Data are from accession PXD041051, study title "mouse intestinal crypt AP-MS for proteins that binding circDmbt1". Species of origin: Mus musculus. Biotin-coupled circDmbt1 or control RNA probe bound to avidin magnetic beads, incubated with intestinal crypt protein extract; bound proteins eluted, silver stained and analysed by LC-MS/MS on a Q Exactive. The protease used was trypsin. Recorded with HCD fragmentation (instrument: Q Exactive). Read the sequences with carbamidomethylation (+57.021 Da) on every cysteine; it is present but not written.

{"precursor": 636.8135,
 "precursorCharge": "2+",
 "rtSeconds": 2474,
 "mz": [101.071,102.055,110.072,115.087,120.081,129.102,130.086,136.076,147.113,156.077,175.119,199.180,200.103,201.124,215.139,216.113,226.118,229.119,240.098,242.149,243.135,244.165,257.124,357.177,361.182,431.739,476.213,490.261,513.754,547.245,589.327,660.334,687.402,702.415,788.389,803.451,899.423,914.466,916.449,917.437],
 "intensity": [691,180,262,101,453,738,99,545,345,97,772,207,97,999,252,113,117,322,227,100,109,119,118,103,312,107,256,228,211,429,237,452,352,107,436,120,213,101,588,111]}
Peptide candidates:
1. DLQQQLADADR (almost certain)
Matched intensity: 53%
Bond coverage: 8 of 10
Protein's organism: Mus musculus
Order taken from the database: D1-L2, A9-D10
Fragment matches: 201.12 -> a_2, 175.12 -> y_1, 101.07 -> immonium Q, 916.45 -> y_8, 660.33 -> y_6, 788.39 -> y_7, 547.25 -> y_5, 229.12 -> b_2, 361.18 -> y_3, 476.21 -> y_4, 899.42 -> y_8-NH3, 513.75 -> y_9-H2O++, 257.12 -> internal QQ, 357.18 -> b_3, 242.15 -> internal LQ